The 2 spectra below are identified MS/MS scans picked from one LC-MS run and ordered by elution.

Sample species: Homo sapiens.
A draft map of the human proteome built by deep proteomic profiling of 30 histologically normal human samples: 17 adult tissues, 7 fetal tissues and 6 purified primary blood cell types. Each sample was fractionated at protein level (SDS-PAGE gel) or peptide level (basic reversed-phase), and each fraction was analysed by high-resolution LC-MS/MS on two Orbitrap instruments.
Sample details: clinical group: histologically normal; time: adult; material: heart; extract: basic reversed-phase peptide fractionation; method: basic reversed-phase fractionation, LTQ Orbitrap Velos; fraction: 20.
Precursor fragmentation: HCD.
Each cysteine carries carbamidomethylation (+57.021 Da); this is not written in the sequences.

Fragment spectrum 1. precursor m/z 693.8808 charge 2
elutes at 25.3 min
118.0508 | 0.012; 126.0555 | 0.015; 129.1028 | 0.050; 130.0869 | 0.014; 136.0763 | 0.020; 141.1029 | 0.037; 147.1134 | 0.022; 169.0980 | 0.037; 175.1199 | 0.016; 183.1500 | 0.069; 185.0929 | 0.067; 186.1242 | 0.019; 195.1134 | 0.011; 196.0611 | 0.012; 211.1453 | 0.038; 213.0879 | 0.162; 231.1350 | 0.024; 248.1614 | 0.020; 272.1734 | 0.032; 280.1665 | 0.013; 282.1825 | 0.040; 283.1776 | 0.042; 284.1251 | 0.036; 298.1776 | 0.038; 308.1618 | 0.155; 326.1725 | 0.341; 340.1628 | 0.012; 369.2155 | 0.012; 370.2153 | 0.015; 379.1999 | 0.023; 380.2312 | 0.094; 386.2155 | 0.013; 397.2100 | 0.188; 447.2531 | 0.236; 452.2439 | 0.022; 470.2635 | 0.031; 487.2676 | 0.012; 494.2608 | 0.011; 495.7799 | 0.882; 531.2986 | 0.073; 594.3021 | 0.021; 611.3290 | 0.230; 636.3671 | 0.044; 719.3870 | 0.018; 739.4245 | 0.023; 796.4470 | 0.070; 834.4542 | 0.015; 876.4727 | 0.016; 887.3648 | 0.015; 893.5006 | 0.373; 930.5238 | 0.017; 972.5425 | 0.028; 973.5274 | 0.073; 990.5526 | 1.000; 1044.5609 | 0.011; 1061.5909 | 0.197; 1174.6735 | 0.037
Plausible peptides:
1. DPIAPPGKPQNPR 0.99
Modifications: none; Precursor mass error: +4.0 ppm; Intensity explained: 93%; From protein: Titin (TTN, Q8WZ42); Order not fixed by the main ion series: P9-Q10
Fragment matches: int. AP-CO 141.1029, int. AP 169.0980, y1 175.1199, int. PI-CO 183.1500, a2 185.0929, int. GK 186.1242, int. PP 195.1134, int. PI 211.1453, b2 213.0879, y2 272.1734, int. PIA 282.1825, int. PGK 283.1776, a3 298.1776, b3-H2O 308.1618, b3 326.1725, int. PQN 340.1628, a4 369.2155, y6^2 370.2153, b4-H2O 379.1999, int. PPGK 380.2312, y3 386.2155, b4 397.2100, y8^2 447.2531, y9-NH3^2 487.2676, b5 494.2608, y9^2 495.7799, y10^2 531.2986, y5-NH3 594.3021, y5 611.3290, y12^2 636.3671, y6 739.4245, y7 796.4470, y8-NH3 876.4727, y8 893.5006, y9-NH3 973.5274, y9 990.5526, y10-NH3 1044.5609, y10 1061.5909, y11 1174.6735

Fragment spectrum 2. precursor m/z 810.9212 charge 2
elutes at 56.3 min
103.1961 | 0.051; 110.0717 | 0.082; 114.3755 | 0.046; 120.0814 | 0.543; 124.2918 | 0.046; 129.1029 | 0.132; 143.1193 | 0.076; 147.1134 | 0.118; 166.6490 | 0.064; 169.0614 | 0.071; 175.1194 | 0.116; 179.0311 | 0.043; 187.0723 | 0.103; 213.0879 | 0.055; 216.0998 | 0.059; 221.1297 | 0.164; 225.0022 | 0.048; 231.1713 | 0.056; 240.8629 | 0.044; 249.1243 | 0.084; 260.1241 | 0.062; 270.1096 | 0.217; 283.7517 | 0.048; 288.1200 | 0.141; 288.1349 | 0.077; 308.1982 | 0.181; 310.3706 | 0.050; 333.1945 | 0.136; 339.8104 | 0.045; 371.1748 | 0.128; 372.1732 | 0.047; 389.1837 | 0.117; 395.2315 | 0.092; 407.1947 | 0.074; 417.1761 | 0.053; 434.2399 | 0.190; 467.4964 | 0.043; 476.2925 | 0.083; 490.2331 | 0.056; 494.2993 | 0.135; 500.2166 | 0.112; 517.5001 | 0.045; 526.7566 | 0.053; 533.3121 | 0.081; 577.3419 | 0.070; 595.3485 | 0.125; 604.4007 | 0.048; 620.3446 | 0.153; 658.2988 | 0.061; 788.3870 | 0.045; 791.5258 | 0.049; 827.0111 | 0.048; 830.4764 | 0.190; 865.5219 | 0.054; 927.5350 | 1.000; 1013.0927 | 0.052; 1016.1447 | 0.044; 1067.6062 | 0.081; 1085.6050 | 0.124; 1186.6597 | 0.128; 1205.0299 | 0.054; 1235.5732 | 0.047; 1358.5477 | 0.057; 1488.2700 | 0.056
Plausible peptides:
1. EGTFTGTPPISVTWK 0.99
Modifications: none; Precursor mass error: +5.1 ppm; Intensity explained: 66%; From protein: Titin (TTN, Q8WZ42); Order not fixed by the main ion series: E1-G2, G6-T7, P9-I10
Fragment matches: immonium F 120.0814, y1-H2O 129.1029, y1 147.1134, b2-H2O 169.0614, b2 187.0723, int. TF-CO 221.1297, int. TF 249.1243, a3 260.1241, b3-H2O 270.1096, b3 288.1200, int. TW 288.1349, int. PPI 308.1982, y2 333.1945, int. PPIS 395.2315, int. GTFT 407.1947, b4-H2O 417.1761, y3 434.2399, int. PPISV 494.2993, y4 533.3121, int. PPISVT 595.3485, y5 620.3446, y7 830.4764, y8 927.5350, y10-H2O 1067.6062, y10 1085.6050, y11 1186.6597